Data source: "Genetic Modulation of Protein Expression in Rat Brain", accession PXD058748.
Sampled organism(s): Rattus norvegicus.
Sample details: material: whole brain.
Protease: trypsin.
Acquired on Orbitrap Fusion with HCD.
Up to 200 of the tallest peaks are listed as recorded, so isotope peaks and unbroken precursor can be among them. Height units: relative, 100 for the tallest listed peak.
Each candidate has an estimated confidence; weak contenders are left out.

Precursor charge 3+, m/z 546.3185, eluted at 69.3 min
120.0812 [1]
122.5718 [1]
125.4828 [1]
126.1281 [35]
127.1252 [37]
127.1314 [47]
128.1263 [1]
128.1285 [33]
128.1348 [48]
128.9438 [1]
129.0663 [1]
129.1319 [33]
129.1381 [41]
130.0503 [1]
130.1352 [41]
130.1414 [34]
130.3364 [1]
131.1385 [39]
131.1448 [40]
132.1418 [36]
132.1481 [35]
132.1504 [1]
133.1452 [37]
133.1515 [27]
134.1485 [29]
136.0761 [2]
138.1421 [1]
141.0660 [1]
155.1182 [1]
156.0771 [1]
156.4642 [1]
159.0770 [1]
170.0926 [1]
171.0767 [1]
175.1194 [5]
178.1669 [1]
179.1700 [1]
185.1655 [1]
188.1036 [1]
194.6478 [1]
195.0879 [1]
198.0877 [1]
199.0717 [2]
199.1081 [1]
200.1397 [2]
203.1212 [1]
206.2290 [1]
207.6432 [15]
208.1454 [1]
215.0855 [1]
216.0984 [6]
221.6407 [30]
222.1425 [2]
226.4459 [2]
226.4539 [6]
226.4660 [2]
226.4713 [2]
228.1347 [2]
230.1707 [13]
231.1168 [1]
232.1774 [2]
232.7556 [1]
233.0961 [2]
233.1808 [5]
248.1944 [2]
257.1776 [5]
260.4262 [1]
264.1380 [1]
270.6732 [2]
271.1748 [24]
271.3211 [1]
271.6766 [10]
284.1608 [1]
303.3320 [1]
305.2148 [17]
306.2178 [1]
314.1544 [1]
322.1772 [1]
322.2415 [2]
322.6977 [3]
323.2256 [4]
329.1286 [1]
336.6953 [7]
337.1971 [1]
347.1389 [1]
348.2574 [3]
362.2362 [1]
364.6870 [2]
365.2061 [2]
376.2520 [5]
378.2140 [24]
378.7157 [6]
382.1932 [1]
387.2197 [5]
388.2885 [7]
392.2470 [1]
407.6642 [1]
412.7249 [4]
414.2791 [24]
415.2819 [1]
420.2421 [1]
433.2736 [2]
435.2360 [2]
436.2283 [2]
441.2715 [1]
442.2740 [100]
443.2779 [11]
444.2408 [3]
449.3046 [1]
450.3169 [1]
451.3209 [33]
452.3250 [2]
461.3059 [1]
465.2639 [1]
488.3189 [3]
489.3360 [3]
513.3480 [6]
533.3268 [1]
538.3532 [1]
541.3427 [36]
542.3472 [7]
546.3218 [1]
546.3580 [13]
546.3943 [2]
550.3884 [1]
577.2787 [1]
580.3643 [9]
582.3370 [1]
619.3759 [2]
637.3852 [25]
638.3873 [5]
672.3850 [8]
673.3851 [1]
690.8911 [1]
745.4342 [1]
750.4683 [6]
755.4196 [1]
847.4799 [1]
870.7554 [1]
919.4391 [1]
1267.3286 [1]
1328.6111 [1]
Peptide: (tmtpro)-HVMTNLGEK(tmtpro)
Reliability: high, 99%
Modified residues: a TMTpro tag on the N-terminus and a TMTpro tag on K9
Elemental formula: C59[13C]14H123N15[15N]4O20S
Calculated monoisotopic mass: 1635.9264 Da
Precursor error: +4.5 ppm
Share of listed intensity explained: 85%
Bonds covered: 8 of 8
Precursor neutral mass: 1635.934 Da
Fragment ions: 126.13 (reporter); 127.13 (reporter); 127.13 (reporter); 128.13 (reporter); 128.13 (reporter); 128.13 (reporter); 129.13 (reporter); 129.14 (reporter); 130.14 (reporter); 130.14 (reporter); 131.14 (reporter); 131.14 (reporter); 132.14 (reporter); 132.15 (reporter); 132.15 (reporter); 133.15 (reporter); 133.15 (reporter); 134.15 (reporter); 188.10 (int TN-CO); 198.09 (int TN-H2O); 200.14 (int NL-CO); 203.12 (int VM-CO); 215.09 (int MT-H2O); 216.10 (int TN); 221.64 (b1^2+); 222.14 (b1^2+ M+1); 228.13 (int NL); 231.12 (int VM); 233.10 (int MT); 271.17 (b2^2+); 271.68 (b2^2+ M+1); 305.21 (cleaved tag); 306.22 (cleaved tag M+1); 329.13 (int MTN-H2O); 336.70 (b3^2+); 337.20 (b3^2+ M+1); 347.14 (int MTN); 378.21 (b4-H2O^2+); 378.72 (b4-H2O^2+ M+1); 387.22 (b4^2+); 414.28 (a1); 415.28 (a1 M+1); 435.24 (b5-H2O^2+); 442.27 (b1); 443.28 (b1 M+1); 444.24 (b5^2+); 451.32 (y1); 452.33 (y1 M+1); 513.35 (a2); 541.34 (b2); 542.35 (b2 M+1); 580.36 (y2); 619.38 (y3-H2O); 637.39 (y3); 638.39 (y3 M+1); 672.39 (b3); 673.39 (b3 M+1); 750.47 (y4); 755.42 (b4-H2O); 847.48 (y5-NH3)